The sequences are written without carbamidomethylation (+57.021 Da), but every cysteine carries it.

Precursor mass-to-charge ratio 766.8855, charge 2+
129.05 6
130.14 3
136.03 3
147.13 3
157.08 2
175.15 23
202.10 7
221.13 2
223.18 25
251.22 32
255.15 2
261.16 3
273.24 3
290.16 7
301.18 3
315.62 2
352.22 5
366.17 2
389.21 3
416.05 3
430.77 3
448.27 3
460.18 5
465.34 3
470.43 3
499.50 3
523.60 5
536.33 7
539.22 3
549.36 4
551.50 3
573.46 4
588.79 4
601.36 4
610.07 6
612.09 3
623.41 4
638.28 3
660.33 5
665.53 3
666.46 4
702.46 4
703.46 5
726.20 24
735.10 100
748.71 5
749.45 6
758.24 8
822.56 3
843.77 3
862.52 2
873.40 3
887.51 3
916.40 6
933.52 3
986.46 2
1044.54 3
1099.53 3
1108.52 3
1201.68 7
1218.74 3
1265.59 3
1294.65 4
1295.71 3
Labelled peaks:
y1 +R: 175.15
y2 +D: 290.16
b2 +HL: 251.22
b3 +T: 352.22
b4 +L: 465.34
b5 +A: 536.33
b6 +S: 623.41
y1-H2O: 157.08
y11-NH3: 1265.59
a2: 223.18
imm Y: 136.03
Candidates, best first:
1) HLTLASYPGM(ox)RDR | 0.99
Elemental formula: C65H105N21O20S
Monoisotopic mass: 1531.7565 Da
Error: -0.1 ppm
Backbone bonds with an ion: 7 of 12
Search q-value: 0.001
Protein match: PLP-dependent aminotransferases (MSMEG_5725, A0R470)
Neutral mass: 1531.756 Da
Order taken from the database: H1-L2, Y7-R11

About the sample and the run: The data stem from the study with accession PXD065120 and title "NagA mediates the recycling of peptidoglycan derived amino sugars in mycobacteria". The sample was taken from Mycolicibacterium smegmatis. Sample details: material: whole cells; medium: Middlebrook 7H9; time: mid-exponential phase (OD600 0.8); genotype: wild type. Proteins were cut into peptides with trypsin. The mass spectrometer was Orbitrap Fusion. Fragment m/z values are accurate only to about 0.5.